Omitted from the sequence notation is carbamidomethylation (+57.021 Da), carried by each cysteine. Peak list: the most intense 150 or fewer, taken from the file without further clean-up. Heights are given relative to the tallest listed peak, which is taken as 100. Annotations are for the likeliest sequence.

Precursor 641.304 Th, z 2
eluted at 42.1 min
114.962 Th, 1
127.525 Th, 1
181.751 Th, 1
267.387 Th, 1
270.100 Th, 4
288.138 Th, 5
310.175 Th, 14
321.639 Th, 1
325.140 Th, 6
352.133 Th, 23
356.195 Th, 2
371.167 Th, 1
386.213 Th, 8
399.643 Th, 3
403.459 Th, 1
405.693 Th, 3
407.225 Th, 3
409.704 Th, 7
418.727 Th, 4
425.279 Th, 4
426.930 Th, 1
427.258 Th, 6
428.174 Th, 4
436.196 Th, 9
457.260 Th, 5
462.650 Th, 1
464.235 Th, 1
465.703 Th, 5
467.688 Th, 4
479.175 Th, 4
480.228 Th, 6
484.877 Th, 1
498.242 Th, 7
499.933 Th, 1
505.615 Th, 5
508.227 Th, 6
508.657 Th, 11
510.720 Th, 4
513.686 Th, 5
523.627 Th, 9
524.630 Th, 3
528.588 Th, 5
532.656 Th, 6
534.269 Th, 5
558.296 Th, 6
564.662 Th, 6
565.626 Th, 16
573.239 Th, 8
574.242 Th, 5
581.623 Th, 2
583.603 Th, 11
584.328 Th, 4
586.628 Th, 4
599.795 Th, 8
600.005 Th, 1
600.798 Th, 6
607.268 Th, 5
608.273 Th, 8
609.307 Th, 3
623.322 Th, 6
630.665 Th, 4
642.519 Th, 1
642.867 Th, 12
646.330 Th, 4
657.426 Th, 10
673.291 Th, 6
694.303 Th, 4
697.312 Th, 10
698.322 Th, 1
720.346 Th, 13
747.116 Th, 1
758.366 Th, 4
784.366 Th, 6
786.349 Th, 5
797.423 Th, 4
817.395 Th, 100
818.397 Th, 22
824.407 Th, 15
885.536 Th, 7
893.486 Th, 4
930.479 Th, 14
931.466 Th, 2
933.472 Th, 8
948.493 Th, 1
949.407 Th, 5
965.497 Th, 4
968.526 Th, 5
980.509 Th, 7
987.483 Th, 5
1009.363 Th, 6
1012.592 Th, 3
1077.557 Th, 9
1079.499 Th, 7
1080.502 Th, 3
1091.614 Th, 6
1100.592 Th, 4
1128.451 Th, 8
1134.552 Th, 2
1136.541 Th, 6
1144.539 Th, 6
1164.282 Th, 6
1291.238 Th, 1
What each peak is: y2+ 310.175 | b3+ 352.133 | internal-LCHY 574.242 | y4+ 607.268 | p-CH4SO++ 609.307 | y5+ 720.346 | y6+ 817.395 | y6+ isotope 818.397 | y7+ 930.479 | y8+ 1077.557 | y9+ 1134.552
Potential peptides:
1) M[+15.9949]GFLPLCHYK (0.99)
Modified residues: oxidation on M1
Formula: C59H88N14O14S2
Theoretical neutral mass: 1280.6046 Da
Share of listed intensity explained: 32%
Observed mass: 1280.593 Da

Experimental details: The protein sample was treated with trypsin for digestion. Analysis was carried out on timsTOF Pro.